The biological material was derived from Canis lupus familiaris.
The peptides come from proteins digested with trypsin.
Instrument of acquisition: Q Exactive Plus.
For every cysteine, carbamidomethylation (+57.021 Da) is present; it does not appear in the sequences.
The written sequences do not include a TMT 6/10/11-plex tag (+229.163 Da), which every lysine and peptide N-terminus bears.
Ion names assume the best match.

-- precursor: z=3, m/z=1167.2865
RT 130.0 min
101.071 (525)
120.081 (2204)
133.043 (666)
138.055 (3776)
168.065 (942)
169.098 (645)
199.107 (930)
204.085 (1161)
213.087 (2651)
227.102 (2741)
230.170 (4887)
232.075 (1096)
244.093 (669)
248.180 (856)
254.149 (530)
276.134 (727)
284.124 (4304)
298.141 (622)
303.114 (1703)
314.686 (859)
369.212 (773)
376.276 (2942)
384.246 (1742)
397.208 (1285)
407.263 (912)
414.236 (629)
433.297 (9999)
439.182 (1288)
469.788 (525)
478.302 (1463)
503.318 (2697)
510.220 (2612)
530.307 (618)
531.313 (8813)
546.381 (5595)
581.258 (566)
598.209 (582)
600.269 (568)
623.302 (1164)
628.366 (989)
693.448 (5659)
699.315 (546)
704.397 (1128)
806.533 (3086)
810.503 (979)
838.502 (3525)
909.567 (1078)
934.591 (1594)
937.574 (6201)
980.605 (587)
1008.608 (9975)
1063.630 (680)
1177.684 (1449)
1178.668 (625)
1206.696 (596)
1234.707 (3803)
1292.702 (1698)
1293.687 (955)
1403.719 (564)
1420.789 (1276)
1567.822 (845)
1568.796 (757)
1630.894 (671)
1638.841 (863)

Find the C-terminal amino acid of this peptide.
K, lysine.

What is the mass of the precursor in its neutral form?
3498.838 Da, i.e. (m/z − 1.00728) × 3.

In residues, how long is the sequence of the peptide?
28 amino acid residues.

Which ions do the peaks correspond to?
376.28	y1 +K
433.30	y2 +G
546.38	y3 +L
693.45	y4 +F
806.53	y5 +L
934.59	y6 +Q
1063.63	y7 +E
1177.68	y8 +N
1292.70	y9 +D
1567.82	y11 +FQ
384.25	b2 +PG
531.31	b3 +F
628.37	b4 +P
838.50	b6 +PL
937.57	b7 +V
1008.61	b8 +A
1234.71	b10 +PE
1630.89	b14
503.32	a3
810.50	a6
169.10	internal AP
199.11	internal PE-CO
213.09	internal PD
227.10	internal PE
232.08	internal CA
244.09	internal QD
276.13	internal FQ
284.12	internal PDA
298.14	internal APE
303.11	internal CAA
397.21	internal VAPE
407.26	internal PPLV
439.18	internal PEPD
478.30	internal PPLVA
510.22	internal PEPDA
623.30	internal PEPDAL
101.07	imm(Q)
120.08	imm(F)
133.04	imm(C(cam))
230.17	tag ion

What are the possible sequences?
PGFPPLVAPEPDALCAAFQDNEQLFLGK
Estimated confidence: 0.99

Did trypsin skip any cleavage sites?
None present.

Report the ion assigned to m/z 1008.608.
m/z 1008.608 corresponds to b8, i.e. the first 8 residues (PGFPPLVA), charge 1+.

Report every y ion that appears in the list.
y1, y2, y3, y4, y5, y6, y7, y8, y9 and y11.

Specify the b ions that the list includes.
b2, b3, b4, b6, b7, b8, b10 and b14.